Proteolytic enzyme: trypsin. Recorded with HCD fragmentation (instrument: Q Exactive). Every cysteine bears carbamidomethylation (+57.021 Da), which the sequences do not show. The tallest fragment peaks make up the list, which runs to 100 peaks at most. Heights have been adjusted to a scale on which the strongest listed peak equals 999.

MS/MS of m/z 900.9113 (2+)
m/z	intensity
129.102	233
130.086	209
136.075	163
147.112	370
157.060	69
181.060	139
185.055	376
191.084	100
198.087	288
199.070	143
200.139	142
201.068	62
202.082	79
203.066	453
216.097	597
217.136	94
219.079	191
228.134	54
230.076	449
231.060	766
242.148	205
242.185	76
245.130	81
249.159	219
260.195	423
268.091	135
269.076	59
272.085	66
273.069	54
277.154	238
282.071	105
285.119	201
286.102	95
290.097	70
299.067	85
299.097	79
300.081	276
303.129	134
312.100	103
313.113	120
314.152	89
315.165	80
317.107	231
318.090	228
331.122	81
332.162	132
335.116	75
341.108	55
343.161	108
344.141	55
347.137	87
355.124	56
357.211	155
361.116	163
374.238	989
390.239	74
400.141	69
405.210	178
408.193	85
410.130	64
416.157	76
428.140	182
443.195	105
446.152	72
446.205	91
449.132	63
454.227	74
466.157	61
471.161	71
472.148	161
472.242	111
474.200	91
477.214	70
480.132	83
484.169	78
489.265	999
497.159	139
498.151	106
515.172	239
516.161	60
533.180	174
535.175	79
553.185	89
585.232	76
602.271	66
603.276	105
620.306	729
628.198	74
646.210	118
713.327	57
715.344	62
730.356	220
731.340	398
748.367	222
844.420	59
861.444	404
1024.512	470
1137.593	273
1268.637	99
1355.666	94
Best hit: DDSQSMLYLQMN[+0.9840]NLK - 80%; alternatively DDSQSMLYLQMNN[+0.9840]LK - 20%
Localization is not certain.
Ion assignments, assuming the first: [(147.112, "y1"), (260.195, "y2"), (374.238, "y3"), (489.265, "y4"), (620.306, "y5"), (748.367, "y6"), (861.444, "y7"), (1024.512, "y8"), (1137.593, "y9"), (1268.637, "y10"), (1355.666, "y11"), (231.060, "b2"), (318.090, "b3"), (446.152, "b4"), (533.180, "b5"), (129.102, "y1-18"), (130.086, "y1-17"), (242.185, "y2-18"), (357.211, "y3-17"), (472.242, "y4-17"), (603.276, "y5-17"), (731.340, "y6-17"), (844.420, "y7-17"), (300.081, "b3-18"), (428.140, "b4-18"), (515.172, "b5-18"), (516.161, "b5-17"), (646.210, "b6-18"), (203.066, "a2"), (290.097, "a3"), (191.084, "int(SM-28)"), (198.087, "int(SQ-18)"), (200.139, "int(NL-28)"), (201.068, "int(SM-18)"), (202.082, "int(N[+0.9840]N-28)"), (216.097, "int(SQ)"), (217.136, "int(ML-28)"), (219.079, "int(SM)"), (228.134, "int(NL)"), (230.076, "int(N[+0.9840]N)"), (242.148, "int(LQ)"), (245.130, "int(ML)"), (249.159, "int(LY-28)"), (277.154, "int(LY)"), (285.119, "int(SQS-18)"), (303.129, "int(SQS)"), (313.113, "int(DSQ-18)"), (314.152, "int(SML-18)"), (331.122, "int(DSQ)"), (332.162, "int(SML)"), (343.161, "int(N[+0.9840]NL)"), (347.137, "int(QSM)"), (361.116, "int(MN[+0.9840]N)"), (390.239, "int(LYL)"), (405.210, "int(YLQ)"), (408.193, "int(MLY)"), (474.200, "int(MN[+0.9840]NL)"), (136.075, "Imm-Y")]